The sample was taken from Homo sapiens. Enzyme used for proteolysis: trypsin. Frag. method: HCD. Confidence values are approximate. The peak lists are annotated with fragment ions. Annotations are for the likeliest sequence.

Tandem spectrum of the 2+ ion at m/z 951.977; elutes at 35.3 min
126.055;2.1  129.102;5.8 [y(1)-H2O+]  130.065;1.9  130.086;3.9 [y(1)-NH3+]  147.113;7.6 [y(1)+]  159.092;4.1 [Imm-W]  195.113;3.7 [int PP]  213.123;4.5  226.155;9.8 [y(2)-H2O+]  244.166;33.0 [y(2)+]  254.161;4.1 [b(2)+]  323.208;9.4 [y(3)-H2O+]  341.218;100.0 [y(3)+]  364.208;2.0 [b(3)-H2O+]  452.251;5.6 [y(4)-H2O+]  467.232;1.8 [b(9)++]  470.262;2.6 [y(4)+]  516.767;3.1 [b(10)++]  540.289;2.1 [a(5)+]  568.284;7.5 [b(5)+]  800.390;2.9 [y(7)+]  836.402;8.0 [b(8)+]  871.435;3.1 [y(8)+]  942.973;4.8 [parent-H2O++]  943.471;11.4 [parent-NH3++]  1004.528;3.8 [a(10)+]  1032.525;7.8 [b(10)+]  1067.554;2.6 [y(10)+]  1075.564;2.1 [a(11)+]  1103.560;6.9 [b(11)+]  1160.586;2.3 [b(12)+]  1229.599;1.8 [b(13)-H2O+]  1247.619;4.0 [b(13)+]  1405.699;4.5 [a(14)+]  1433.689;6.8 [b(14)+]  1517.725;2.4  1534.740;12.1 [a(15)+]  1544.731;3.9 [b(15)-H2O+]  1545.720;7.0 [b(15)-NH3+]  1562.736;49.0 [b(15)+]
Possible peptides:
1. RPQGEGPNPVAGSWEPPK [very high]
Elemental formula: C84H127N25O26
Calculated mass: 1901.9384 Da
Bonds covered: 12 of 17
Protein match: Tumor necrosis factor receptor superfamily member 3 (LTBR, P36941)
Protein positions: 265-282
Neutral mass: 1901.939 Da
Residues the ladder does not order: R1-P2, Q3-E5, G6-N8